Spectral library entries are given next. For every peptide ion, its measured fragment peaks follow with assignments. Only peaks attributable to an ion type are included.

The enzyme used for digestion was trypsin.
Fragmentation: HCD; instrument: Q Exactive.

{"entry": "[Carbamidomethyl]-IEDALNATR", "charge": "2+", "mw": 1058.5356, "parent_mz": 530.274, "mzs": [74.060, 86.097, 87.056, 102.055, 143.117, 155.081, 158.092, 173.091, 175.118, 228.134, 272.159, 299.171, 300.151, 415.180, 461.245, 574.329, 645.365, 760.391, 871.429, 889.433], "intensities": [32, 250, 28, 33, 999, 29, 25, 30, 204, 49, 205, 57, 79, 60, 97, 82, 163, 532, 45, 318], "assignment": ["imm T", "imm L/I", "imm N", "imm E", "a1", "internal-AT-H2O", "y1-NH3", "internal-AT", "y1", "internal-LN", "a2", "internal-ALN", "b2", "b3", "y4", "y5", "y6", "y7", "y8-H2O", "y8"]}
P(correct): 85%